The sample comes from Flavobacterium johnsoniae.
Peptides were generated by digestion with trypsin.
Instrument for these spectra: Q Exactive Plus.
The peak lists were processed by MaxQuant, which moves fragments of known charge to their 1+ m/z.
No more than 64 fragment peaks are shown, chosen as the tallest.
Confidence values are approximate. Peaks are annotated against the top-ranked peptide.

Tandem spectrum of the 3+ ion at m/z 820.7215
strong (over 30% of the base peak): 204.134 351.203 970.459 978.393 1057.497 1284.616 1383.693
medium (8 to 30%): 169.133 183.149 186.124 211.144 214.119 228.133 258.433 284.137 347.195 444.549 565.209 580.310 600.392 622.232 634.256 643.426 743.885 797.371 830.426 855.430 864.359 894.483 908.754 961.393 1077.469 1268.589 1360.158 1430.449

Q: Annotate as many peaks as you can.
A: 204.134 [y2] | 351.203 [y3] | 580.310 [y6] | 855.430 [y8] | 970.459 [y9] | 1057.497 [y10] | 1284.616 [y12] | 1383.693 [y13] | 565.209 [b5] | 622.232 [b6] | 864.359 [b8] | 978.393 [b9] | 1077.469 [b10] | 186.124 [y2-H2O] | 214.119 [int. NV] | 228.133 [int. NL]

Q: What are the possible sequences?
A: FC[Carbamidomethyl]GAEGLENVVNLSDFQTGAFGK
Reliability: almost certain